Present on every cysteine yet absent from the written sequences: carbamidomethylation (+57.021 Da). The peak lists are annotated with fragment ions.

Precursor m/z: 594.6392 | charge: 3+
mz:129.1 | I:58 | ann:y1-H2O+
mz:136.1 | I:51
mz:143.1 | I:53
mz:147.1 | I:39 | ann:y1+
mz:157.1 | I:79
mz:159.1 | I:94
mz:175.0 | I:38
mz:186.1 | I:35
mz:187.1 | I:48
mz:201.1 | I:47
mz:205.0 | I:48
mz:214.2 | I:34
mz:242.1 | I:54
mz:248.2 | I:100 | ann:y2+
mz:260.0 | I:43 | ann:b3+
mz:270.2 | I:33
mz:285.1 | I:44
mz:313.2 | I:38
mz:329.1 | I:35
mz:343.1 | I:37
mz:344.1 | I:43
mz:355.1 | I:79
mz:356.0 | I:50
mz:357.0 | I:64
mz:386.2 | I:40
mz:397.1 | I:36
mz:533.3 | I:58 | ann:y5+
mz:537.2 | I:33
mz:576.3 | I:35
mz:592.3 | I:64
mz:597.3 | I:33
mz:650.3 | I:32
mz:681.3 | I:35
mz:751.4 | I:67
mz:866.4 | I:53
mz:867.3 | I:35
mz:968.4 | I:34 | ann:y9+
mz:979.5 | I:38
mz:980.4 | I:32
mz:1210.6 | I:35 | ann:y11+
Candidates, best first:
1. GDSVNVELANHLGLDTK | 90%
Chemical formula: C75H124N22O28
Calculated monoisotopic mass: 1780.8955 Da
Cleavages seen: 6 of 16
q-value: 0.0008
Source protein: Mannose-1-phosphate guanylyltransferase (GDP) (Tery_1856, Q114G2)
Protein's organism: Trichodesmium erythraeum
Neutral mass: 1780.896 Da
Order not fixed by the main ion series: G1-S3, V4-V6, E7-L8, A9-L12, G13-D15

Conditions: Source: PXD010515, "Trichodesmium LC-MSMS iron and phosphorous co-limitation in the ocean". The origin of the sample is Trichodesmium erythraeum IMS101. Sample details: strain: IMS101. The peptides result from digestion with trypsin. Instrument used: Orbitrap Fusion. MS2 resolution: low (0.5 m/z tolerance).